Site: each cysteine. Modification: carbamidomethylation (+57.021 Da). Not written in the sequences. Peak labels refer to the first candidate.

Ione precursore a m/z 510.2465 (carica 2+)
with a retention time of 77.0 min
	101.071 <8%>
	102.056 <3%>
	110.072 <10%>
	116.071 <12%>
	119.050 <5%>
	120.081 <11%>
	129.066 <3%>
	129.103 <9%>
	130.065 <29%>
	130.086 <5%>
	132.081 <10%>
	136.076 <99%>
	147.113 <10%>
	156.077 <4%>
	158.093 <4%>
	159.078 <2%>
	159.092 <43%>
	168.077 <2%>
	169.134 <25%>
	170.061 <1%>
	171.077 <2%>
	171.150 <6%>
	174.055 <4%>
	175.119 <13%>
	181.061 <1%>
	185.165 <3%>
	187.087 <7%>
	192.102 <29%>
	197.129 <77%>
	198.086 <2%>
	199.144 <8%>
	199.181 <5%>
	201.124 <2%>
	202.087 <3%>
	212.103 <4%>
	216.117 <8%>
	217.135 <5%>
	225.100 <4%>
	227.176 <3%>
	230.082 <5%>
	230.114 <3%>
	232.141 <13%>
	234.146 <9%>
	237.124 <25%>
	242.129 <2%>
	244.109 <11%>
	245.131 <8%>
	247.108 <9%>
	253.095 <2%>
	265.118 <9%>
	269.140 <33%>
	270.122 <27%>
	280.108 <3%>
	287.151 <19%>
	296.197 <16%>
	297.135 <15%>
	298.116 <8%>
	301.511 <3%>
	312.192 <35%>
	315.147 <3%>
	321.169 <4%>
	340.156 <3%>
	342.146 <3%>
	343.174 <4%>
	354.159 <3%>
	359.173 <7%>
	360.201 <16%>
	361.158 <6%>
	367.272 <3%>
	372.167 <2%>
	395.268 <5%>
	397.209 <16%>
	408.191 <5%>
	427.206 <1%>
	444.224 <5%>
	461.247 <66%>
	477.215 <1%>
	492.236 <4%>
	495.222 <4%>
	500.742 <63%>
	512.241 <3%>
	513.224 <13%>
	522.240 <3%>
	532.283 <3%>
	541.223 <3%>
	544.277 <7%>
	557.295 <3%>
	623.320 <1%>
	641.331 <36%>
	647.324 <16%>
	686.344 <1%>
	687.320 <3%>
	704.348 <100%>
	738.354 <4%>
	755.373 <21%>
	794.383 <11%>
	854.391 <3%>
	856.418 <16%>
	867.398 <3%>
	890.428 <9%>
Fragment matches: {"y1": 147.113, "y2": 234.146, "y3": 397.209, "y4": 544.277, "y5": 641.331, "y5++": 321.169, "y6": 755.373, "y7": 856.418, "b2": 265.118, "y1-H2O": 129.103, "y1-NH3": 130.086, "y5-H2O": 623.320, "y6-NH3": 738.354, "b2-H2O": 247.108, "a2": 237.124, "internal NPF": 359.173, "internal PFY": 408.191, "internal PFYS": 495.222, "imm. F": 120.081, "imm. Y": 136.076}
Best candidate: YTNPFYSK (confidence 0.99)
Mods: none | Molecular formula: C49H66N10O14 | Precursor error: +2.4 ppm | Matched intensity: 25% | Cleavages seen: 7 of 7 | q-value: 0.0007 | Protein's organism: Gallus gallus | Measured neutral mass: 1018.478 Da | Order not fixed by the main ion series: none
Probably co-isolated: QWGWTQGR (2+, m/z 509.75): y1 175.119, y2 232.141, b2 315.147, y3 360.201, b3 372.167, y4 461.247, y5 647.324, y6 704.348, y7 890.428

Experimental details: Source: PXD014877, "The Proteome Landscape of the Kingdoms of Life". The sample: organism: Gallus gallus; fraction: high-pH fraction 7. The digestion used trypsin. Run on Q Exactive, fragmented with HCD.